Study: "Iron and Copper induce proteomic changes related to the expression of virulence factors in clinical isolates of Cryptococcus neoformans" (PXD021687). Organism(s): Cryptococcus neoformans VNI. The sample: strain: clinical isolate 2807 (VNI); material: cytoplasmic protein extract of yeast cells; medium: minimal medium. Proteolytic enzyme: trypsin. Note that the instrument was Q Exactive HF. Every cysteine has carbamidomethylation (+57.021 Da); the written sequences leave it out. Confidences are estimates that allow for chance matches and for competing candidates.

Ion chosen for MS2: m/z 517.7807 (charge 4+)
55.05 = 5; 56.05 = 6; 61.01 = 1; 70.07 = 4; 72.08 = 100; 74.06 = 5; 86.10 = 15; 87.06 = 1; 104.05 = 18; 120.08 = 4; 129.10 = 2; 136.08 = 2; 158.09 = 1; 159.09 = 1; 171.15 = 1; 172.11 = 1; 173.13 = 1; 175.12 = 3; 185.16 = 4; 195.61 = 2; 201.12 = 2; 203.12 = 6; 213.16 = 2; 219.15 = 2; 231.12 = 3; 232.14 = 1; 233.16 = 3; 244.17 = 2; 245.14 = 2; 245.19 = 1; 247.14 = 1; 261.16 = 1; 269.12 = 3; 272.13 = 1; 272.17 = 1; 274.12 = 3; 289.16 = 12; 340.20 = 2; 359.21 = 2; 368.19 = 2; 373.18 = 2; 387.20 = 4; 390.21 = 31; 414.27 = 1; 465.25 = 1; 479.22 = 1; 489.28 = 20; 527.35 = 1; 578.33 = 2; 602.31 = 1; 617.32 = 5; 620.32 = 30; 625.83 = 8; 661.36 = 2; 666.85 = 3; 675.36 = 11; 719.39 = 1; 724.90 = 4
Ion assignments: y1 (175.12); y2 (232.14); y3 (289.16); y4 (390.21); y4²⁺ (195.61); y5 (489.28); y5²⁺ (245.14); y6 (620.32); y7 (719.39); b2 (213.16); b4 (465.25); b5 (578.33); b11²⁺ (625.83); b12²⁺ (675.36); b13²⁺ (724.90); y1-NH3 (158.09); y3-NH3 (272.13); y4-NH3 (373.18); y6-H2O (602.31); b11-NH3²⁺ (617.32); b12-NH3²⁺ (666.85); a2 (185.16); internal-VT-CO (173.13); internal-VT (201.12); internal-VM-CO (203.12); internal-VM (231.12); internal-PGN (269.12); internal-PGNV (368.19); imm(P) (70.07); imm(V) (72.08); imm(T) (74.06); imm(L/I) (86.10); imm(N) (87.06); imm(M) (104.05); imm(F) (120.08)
Peptide call: IVDHIKFEPGNVVMVTGGR
Match probability: 0.99
Modifications: none | Formula: C92H150N26O26S | Error: +0.1 ppm | Share of listed intensity explained: 86% | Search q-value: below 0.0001 | Protein: 40S ribosomal protein S4 (CNAG_00640, J9VF99) | Order taken from the database: I1-V2, D3-H4, K6-N11